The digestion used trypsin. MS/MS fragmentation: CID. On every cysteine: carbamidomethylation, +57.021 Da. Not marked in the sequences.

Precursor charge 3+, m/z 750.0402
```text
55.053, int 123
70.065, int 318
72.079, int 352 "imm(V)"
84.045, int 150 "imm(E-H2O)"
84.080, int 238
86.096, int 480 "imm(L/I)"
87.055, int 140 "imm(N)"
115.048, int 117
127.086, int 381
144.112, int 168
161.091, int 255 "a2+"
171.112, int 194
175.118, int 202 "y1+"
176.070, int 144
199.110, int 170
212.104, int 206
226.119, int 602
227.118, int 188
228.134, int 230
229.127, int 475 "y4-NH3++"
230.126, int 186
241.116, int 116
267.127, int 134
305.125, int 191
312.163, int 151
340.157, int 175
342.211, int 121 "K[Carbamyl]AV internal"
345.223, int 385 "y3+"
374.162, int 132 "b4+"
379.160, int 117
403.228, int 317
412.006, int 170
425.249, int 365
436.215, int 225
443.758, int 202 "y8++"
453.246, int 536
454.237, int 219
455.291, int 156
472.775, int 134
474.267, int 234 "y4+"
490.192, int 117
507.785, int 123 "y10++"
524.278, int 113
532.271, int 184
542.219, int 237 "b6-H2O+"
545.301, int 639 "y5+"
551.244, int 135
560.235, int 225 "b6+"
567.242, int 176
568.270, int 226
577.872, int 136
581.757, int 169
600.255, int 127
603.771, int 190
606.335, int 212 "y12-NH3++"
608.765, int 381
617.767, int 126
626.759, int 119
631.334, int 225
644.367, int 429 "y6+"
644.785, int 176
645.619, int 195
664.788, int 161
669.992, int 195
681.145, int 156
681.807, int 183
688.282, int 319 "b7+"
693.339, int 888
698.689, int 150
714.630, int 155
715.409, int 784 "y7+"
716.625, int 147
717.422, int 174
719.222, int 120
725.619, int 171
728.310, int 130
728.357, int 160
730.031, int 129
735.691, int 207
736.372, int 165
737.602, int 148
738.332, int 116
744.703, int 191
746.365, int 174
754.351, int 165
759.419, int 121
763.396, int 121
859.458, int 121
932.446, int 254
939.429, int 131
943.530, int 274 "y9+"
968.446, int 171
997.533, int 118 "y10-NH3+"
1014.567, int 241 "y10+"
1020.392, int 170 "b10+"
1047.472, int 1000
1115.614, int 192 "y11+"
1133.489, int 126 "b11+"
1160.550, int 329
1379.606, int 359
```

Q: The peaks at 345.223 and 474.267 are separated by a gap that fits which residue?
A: The distance between the peaks is 129.044, which fits the residue mass of glutamate (E), 129.043.

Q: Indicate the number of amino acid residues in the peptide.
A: It contains 22 residues.

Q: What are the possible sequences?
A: TSGQDAQSMNITAGK[Carbamyl]AVAEAVR, probable

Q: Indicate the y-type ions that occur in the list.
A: y1, y3, y4, y5, y6, y7, y8, y9, y10 and y11.

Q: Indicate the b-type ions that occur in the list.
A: b4, b6, b7, b10 and b11.

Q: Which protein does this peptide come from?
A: Thermosome, alpha subunit (thsA, I3R0X3), residues 21 to 42 (other genes whose proteins hold it: 1).